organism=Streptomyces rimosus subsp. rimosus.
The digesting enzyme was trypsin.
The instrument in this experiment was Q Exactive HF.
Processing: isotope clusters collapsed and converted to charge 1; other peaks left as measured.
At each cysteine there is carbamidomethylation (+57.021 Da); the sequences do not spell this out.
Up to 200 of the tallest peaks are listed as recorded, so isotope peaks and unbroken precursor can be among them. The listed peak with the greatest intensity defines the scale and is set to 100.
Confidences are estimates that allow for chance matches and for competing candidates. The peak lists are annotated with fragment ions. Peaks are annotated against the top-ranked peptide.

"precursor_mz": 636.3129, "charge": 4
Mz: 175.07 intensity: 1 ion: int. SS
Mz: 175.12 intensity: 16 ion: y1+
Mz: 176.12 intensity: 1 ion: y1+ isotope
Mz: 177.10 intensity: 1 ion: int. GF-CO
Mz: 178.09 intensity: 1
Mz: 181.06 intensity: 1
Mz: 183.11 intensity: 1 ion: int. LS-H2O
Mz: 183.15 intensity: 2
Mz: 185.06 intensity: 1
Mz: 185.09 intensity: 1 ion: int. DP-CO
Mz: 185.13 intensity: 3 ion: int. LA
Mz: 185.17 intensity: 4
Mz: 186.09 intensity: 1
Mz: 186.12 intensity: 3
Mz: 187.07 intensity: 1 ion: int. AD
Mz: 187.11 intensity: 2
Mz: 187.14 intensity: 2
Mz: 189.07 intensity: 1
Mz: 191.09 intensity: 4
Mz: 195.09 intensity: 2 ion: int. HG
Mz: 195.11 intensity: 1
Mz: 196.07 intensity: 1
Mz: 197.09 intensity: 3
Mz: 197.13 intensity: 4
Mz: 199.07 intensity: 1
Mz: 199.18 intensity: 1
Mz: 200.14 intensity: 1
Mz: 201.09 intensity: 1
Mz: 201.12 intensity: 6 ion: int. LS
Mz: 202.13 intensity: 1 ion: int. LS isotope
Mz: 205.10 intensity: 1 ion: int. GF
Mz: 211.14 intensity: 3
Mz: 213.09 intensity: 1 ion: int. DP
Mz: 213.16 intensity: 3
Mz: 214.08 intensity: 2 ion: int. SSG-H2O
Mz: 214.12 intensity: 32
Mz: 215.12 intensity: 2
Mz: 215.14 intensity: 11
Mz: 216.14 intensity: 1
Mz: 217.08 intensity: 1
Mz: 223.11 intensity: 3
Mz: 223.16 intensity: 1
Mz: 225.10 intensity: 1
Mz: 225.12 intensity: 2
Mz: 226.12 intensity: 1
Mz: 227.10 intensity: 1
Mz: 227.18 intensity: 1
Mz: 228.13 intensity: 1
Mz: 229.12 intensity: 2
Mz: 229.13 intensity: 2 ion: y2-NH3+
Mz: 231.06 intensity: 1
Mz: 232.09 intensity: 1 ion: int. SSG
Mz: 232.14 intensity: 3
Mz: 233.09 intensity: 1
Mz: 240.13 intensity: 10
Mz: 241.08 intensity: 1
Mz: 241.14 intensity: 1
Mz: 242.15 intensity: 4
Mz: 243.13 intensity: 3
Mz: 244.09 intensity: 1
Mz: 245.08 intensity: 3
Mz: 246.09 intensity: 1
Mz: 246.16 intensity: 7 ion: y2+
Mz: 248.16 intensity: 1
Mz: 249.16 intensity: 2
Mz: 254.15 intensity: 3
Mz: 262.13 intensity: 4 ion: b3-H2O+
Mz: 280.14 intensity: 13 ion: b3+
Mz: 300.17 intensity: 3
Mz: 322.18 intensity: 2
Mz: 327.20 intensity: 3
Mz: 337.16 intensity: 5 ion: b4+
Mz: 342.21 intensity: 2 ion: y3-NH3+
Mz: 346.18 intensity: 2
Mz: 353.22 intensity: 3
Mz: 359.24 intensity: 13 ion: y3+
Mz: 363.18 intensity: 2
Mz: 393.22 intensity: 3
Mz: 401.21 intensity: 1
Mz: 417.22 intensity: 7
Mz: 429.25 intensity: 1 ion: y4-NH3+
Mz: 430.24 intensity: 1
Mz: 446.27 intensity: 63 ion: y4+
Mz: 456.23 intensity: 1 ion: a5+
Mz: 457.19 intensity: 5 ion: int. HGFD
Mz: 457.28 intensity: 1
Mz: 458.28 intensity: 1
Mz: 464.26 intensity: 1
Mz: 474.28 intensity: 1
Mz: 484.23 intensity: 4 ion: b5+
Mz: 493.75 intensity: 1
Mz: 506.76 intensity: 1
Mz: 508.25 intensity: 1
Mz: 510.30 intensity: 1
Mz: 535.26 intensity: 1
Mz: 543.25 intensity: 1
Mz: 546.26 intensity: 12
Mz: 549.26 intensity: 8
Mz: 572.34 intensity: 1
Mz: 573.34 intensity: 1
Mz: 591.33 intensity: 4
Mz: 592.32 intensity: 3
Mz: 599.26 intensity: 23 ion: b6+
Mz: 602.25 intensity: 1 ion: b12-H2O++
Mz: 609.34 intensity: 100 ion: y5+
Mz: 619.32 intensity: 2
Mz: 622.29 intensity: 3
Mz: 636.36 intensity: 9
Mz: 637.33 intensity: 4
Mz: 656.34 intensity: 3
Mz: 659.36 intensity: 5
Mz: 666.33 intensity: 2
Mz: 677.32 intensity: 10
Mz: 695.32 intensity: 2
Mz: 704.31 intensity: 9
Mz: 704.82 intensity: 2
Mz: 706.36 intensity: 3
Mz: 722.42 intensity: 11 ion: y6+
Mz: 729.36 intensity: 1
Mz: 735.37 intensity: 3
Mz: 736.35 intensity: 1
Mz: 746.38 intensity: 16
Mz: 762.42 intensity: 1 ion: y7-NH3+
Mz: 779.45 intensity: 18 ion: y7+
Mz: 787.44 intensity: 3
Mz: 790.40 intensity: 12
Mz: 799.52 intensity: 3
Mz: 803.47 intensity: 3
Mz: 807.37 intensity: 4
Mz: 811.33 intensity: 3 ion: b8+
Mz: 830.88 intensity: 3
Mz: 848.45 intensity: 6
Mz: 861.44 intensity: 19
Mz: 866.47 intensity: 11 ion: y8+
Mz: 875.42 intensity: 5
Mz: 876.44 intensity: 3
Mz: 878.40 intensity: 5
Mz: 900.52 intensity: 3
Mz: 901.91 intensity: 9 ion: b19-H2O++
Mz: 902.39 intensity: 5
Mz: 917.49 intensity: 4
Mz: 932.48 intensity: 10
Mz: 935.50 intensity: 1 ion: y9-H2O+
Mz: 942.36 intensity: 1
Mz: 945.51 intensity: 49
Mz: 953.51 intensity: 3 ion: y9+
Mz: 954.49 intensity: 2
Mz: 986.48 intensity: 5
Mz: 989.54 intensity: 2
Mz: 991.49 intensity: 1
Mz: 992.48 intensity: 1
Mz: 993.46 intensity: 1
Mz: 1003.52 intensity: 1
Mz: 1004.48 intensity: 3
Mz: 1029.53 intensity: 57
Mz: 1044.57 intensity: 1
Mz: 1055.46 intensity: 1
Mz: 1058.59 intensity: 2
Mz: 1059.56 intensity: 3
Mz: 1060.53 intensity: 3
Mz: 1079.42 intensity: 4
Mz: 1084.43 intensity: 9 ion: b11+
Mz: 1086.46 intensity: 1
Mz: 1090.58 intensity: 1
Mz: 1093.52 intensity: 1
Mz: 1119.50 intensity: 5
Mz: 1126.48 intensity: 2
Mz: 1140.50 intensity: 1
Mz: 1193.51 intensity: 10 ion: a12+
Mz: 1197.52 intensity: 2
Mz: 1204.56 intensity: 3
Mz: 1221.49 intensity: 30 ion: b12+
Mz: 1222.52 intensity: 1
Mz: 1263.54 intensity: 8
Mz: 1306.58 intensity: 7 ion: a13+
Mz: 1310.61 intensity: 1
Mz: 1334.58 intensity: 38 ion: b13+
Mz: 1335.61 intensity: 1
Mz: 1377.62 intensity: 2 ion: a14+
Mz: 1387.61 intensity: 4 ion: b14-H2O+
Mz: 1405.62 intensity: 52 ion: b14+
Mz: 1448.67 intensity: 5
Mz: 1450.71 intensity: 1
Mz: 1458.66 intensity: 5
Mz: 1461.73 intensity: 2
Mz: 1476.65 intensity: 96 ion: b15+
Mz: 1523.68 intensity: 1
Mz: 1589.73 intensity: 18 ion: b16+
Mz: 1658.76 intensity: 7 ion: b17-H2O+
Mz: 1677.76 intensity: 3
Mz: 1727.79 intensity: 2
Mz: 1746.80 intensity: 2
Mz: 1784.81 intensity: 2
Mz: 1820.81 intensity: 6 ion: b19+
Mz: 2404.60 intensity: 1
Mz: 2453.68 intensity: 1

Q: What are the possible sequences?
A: AAHGFDPDSADHLAALSSGLYSLAR [0.99]

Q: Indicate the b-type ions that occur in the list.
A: b3, b4, b5, b6, b8, b11, b12, b13, b14, b15, b16 and b19.

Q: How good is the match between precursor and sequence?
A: We calculate m/z 636.3135, so the error is -0.9 ppm.

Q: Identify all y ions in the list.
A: y1, y2, y3, y4, y5, y6, y7, y8 and y9.